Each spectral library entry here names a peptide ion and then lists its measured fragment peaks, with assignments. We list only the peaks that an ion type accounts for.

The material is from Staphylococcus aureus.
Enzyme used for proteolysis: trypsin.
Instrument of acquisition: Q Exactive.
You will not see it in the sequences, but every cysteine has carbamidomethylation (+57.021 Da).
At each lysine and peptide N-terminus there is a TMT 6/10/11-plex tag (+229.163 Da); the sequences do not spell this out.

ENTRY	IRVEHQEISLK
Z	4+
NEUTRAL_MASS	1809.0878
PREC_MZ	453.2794
mz: 101.071, int: 2326 [imm. Q]
mz: 102.055, int: 1526 [imm. E]
mz: 110.072, int: 1369 [imm. H]
mz: 173.128, int: 1634 [internal IS-CO]
mz: 201.123, int: 313 [internal IS]
mz: 230.113, int: 191 [internal QE-CO]
mz: 230.170, int: 1971 [tag ion]
mz: 240.098, int: 275 [internal QE-H2O]
mz: 258.108, int: 435 [internal QE]
mz: 266.125, int: 118 [internal HQ]
mz: 343.254, int: 125 [b1]
mz: 359.249, int: 225 [y1-NH3]
mz: 376.275, int: 9189 [y1]
mz: 395.167, int: 129 [internal EHQ]
mz: 423.760, int: 195 [b5-H2O^2]
mz: 482.329, int: 147 [b2-NH3]
mz: 487.789, int: 127 [b6-H2O^2]
mz: 489.360, int: 4394 [y2]
mz: 499.354, int: 372 [b2]
mz: 552.311, int: 154 [b7-H2O^2]
mz: 558.381, int: 532 [y3-H2O]
mz: 570.429, int: 138 [a3]
mz: 576.391, int: 8207 [y3]
mz: 581.396, int: 161 [b3-NH3]
mz: 689.475, int: 985 [y4]
mz: 699.470, int: 894 [a4]
mz: 710.440, int: 543 [b4-NH3]
mz: 727.466, int: 3579 [b4]
mz: 818.518, int: 109 [y5]
mz: 836.530, int: 4843 [a5]
mz: 847.497, int: 669 [b5-NH3]
mz: 864.525, int: 9999 [b5]
mz: 964.589, int: 3132 [a6]
mz: 975.557, int: 738 [b6-NH3]
mz: 992.583, int: 8236 [b6]
mz: 1093.631, int: 4831 [a7]
mz: 1104.600, int: 1786 [b7-NH3]
mz: 1121.626, int: 9730 [b7]
mz: 1206.715, int: 623 [a8]
mz: 1217.688, int: 226 [b8-NH3]
mz: 1234.710, int: 524 [b8]
mz: 1293.744, int: 123 [y9-H2O]
mz: 1303.731, int: 980 [b9-H2O]
mz: 1321.742, int: 396 [b9]
Conf.: very strong, 99%

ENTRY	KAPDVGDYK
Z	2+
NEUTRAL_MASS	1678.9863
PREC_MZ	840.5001
mz: 230.170, int: 7372 [tag ion]
mz: 376.276, int: 2135 [y1]
mz: 435.776, int: 631 [b4^2]
mz: 539.339, int: 9999 [y2]
mz: 559.433, int: 1504 [a1]
mz: 587.428, int: 7050 [b1]
mz: 630.470, int: 1467 [a2]
mz: 636.355, int: 184 [y3-H2O]
mz: 652.865, int: 157 [b8^2]
mz: 654.367, int: 449 [y3]
mz: 658.465, int: 4453 [b2]
mz: 711.387, int: 1474 [y4]
mz: 810.456, int: 4453 [y5]
mz: 870.545, int: 6108 [b4]
mz: 908.456, int: 226 [y6-NH3]
mz: 925.485, int: 457 [y6]
mz: 941.617, int: 174 [a5]
mz: 969.614, int: 1014 [b5]
mz: 1004.525, int: 152 [y7-H2O]
mz: 1022.535, int: 4846 [y7]
mz: 1026.635, int: 408 [b6]
mz: 1075.556, int: 213 [y8-H2O]
mz: 1093.573, int: 3471 [y8]
mz: 1141.662, int: 8149 [b7]
mz: 1276.730, int: 230 [a8]
mz: 1304.725, int: 626 [b8]
Conf.: very strong, 99%